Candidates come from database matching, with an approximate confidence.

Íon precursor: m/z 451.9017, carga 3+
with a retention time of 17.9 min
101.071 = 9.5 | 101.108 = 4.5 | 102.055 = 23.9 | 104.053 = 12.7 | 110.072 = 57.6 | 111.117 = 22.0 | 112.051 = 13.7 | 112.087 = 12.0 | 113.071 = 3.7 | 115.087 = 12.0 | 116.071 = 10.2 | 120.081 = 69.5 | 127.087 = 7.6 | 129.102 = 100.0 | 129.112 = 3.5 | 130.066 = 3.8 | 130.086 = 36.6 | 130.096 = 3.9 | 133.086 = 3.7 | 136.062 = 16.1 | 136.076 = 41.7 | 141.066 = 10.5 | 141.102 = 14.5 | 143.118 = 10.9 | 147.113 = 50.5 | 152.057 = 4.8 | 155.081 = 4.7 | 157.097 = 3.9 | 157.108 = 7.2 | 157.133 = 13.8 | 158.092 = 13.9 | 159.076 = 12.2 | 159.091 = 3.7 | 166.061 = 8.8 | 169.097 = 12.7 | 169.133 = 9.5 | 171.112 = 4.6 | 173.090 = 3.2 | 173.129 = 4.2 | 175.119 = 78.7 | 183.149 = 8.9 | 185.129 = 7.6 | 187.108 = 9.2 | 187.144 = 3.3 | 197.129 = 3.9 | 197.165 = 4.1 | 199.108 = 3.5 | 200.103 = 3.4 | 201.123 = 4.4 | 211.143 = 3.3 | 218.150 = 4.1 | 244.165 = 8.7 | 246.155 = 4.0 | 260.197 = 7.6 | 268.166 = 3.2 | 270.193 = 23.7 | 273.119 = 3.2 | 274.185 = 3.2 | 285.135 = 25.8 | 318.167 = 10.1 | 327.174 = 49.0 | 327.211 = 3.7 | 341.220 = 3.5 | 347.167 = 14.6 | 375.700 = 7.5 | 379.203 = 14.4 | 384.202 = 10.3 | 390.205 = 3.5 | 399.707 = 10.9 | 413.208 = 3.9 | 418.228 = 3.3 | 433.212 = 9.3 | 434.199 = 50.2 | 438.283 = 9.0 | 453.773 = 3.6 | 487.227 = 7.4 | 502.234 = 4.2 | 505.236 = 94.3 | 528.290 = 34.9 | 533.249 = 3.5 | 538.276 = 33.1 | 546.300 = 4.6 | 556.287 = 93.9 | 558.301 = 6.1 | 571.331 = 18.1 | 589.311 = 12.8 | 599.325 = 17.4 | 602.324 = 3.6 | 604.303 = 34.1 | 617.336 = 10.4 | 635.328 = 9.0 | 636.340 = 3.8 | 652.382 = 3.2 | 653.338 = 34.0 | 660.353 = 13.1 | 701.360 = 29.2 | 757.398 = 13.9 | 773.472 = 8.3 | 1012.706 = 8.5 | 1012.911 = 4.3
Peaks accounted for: {"y1": 175.119, "y3": 347.167, "y4": 434.199, "y5": 505.236, "y6": 604.303, "y7": 701.360, "y8²⁺": 399.707, "b2": 285.135, "b3": 384.202, "b5": 556.287, "b6": 653.338, "b6²⁺": 327.174, "b7²⁺": 375.700, "y1-H2O": 157.108, "y1-NH3": 158.092, "y2-NH3": 273.119, "y5-H2O": 487.227, "b5-H2O": 538.276, "b6-H2O": 635.328, "b6-H2O²⁺": 318.167, "int AS-H2O": 141.066, "int AP-CO": 141.102, "int VA-CO": 143.118, "int TA-H2O": 155.081, "int AS": 159.076, "int AP": 169.097, "int PV-CO": 169.133, "int VA": 171.112, "int TA": 173.090, "int VT-CO": 173.129, "int PV": 197.129, "int VT": 201.123, "int PVA": 268.166, "imm(H)": 110.072, "imm(R-NH3)": 112.087, "imm(F)": 120.081, "imm(R)": 129.112}
Assignment: FHVTAPPVASGDR, 0.99
PTMs: none; Explained intensity: 54%; Bond coverage: 9 of 12; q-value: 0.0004; Protein's organism: Caulobacter vibrioides
Further peaks fit a co-eluting peptide: RVTGGGAPAEVWR/3 at m/z 452.58, with b6 528.290, y4 589.311, b7 599.325, y6 757.398

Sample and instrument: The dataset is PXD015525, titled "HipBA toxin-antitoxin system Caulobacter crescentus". Species of origin: Caulobacter vibrioides NA1000. The sample: strain: NA1000; material: cells; genotype: wild type; time: exponential phase; medium: PYE; extract: SCX fraction, IMAC phosphopeptide enrichment. Proteins were digested with trypsin. Fragmentation by HCD; spectra measured on Q Exactive.